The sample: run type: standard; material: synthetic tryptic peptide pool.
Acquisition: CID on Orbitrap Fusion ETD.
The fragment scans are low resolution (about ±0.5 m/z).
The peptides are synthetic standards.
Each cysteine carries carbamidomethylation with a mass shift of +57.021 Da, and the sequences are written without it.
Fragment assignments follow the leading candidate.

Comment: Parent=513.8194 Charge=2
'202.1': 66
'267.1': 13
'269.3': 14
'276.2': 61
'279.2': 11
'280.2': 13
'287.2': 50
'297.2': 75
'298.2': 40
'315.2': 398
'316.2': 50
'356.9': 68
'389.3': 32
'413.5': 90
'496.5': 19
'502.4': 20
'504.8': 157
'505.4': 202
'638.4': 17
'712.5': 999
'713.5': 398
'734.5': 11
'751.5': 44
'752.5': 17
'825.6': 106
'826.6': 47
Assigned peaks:
| m/z | ion |
|---|---|
| 276.2 | y2 +TR |
| 389.3 | y3 +L |
| 502.4 | y4 +L |
| 712.5 | y6 +PI |
| 356.9 | y6^2+ |
| 825.6 | y7 +L |
| 413.5 | y7^2+ |
| 202.1 | b2 +NS |
| 315.2 | b3 +L |
| 638.4 | b6 +PIL |
| 751.5 | b7 +L |
| 297.2 | b3-18 |
| 287.2 | a3 |
| 504.8 | prec-18^2+ |
| 713.5 | y6 13C |
| 752.5 | b7 13C |
| 826.6 | y7 13C |
Match: NSLPILLTR
Assignment confidence: near certain
Modified residues: none
Elemental formula: C46H83N13O13
Matched intensity: 88%